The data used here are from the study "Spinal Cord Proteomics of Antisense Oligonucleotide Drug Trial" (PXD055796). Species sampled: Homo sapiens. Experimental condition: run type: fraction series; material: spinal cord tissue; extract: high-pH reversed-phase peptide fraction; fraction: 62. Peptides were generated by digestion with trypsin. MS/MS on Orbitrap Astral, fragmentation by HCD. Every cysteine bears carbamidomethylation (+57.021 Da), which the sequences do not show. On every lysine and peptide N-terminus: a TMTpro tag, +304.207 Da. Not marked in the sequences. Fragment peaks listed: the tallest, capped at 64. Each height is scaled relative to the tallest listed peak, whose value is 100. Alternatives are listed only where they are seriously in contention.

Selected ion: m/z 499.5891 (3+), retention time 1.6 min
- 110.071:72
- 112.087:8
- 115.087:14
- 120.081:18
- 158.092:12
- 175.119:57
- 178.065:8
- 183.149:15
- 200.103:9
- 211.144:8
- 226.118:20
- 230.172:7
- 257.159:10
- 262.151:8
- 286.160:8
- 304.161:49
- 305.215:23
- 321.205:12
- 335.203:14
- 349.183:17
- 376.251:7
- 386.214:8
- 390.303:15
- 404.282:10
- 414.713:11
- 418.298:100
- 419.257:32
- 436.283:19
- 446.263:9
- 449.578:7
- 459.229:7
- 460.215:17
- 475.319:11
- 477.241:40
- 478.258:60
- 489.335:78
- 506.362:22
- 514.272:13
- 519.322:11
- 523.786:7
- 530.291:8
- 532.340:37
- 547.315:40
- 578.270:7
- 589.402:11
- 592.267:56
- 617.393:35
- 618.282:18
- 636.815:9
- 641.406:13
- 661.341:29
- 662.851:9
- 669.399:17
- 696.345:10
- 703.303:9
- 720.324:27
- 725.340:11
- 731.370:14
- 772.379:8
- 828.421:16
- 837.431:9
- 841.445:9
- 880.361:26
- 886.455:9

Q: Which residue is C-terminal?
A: The residue is arginine (R).

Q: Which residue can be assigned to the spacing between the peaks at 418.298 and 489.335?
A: The match is alanine (A): gap 71.037, residue mass 71.037.

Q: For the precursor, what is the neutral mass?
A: By the relation M = (m/z − 1.00728) × 3, M is 1495.745 Da.

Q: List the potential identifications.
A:
* LAQCQDQSSR (strong, 90%)

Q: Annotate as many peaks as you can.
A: {"112.087": "imm R-NH3", "158.092": "y_1-NH3", "175.119": "y_1", "262.151": "y_2", "305.215": "tag ion", "349.183": "y_3", "390.303": "a_1", "418.298": "b_1", "459.229": "y_4-H2O", "460.215": "y_4-NH3", "477.241": "y_4", "489.335": "b_2", "589.402": "a_3", "592.267": "y_5", "617.393": "b_3", "703.303": "y_6-NH3", "720.324": "y_6", "880.361": "y_7"}

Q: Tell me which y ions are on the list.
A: y1, y2, y3, y4, y5, y6 and y7.